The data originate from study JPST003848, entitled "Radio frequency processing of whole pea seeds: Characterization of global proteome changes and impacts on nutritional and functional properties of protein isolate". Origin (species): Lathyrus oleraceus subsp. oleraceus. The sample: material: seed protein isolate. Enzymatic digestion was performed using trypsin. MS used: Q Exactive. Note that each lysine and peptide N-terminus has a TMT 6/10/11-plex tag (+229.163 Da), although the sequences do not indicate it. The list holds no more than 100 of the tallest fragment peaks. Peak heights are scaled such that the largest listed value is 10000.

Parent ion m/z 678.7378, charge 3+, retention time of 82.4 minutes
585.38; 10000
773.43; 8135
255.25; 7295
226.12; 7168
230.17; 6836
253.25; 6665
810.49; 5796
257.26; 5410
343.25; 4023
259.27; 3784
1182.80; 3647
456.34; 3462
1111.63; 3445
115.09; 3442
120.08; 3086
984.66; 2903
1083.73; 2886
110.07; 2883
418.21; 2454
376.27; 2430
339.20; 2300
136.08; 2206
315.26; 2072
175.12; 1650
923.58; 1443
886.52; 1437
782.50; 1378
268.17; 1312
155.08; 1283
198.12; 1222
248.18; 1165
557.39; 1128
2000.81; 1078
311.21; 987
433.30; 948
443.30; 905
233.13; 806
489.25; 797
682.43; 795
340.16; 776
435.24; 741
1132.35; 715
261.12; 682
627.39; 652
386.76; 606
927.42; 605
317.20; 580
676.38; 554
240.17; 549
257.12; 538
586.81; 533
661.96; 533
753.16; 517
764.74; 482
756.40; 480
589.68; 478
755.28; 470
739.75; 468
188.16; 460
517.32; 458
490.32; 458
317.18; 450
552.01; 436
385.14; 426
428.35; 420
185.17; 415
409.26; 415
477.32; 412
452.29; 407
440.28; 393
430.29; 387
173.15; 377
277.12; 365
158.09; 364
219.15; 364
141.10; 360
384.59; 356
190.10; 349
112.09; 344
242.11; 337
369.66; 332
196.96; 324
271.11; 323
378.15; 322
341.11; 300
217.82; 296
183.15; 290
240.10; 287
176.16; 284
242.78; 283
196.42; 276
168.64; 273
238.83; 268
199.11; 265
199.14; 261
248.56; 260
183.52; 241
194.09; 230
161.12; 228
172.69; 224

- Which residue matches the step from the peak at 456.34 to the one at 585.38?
  Subtraction gives 129.04, which matches the residue mass of glutamate (E) (129.04).

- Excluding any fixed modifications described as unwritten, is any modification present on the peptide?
  None to report.

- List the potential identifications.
  LLEPQLPQLPGIAPYR (99%)

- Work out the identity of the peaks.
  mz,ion
112.09,R-NH3 immonium
136.08,Y immonium
158.09,y1-NH3
175.12,y1
230.17,intact tag
268.17,int(LPG)
315.26,a1
339.20,int(PQL)
343.25,b1
418.21,y3-NH3
428.35,a2
435.24,y3
452.29,int(LPQL)
456.34,b2
489.25,y4-NH3
557.39,a3
585.38,b3
676.38,y6
682.43,b4
756.40,y7-NH3
773.43,y7
782.50,a5
810.49,b5
886.52,y8
923.58,b6
1111.63,y10

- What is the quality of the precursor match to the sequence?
  That is an error of +1.9 ppm, since the calculated m/z is 678.7365.

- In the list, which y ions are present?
  y1, y3, y6, y7, y8 and y10.